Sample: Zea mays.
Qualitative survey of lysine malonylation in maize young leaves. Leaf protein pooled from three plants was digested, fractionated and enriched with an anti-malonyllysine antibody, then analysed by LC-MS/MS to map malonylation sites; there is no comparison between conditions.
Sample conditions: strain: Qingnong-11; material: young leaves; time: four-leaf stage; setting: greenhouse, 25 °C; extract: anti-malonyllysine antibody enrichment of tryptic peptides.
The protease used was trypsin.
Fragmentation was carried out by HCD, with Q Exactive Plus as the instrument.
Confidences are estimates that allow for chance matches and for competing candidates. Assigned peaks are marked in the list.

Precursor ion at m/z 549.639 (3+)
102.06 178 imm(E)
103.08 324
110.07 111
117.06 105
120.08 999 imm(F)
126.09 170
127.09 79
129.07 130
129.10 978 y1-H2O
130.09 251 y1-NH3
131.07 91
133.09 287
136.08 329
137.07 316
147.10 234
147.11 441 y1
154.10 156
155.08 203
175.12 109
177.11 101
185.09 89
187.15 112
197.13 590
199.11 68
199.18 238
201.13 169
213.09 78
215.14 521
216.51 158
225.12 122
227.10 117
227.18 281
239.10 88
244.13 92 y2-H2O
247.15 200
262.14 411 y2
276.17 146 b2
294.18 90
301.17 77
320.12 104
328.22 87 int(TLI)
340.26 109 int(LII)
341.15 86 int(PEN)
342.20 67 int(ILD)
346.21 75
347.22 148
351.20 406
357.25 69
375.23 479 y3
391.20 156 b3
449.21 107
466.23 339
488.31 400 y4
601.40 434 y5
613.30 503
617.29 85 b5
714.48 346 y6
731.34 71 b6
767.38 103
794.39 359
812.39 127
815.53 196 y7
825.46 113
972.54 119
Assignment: FKDPENTTLIILDK
P(correct): 99%
Competing matches: none
Modifications: none | Calculated monoisotopic mass: 1645.8927 Da | Bond coverage: 11 of 13 | Neutral mass: 1645.895 Da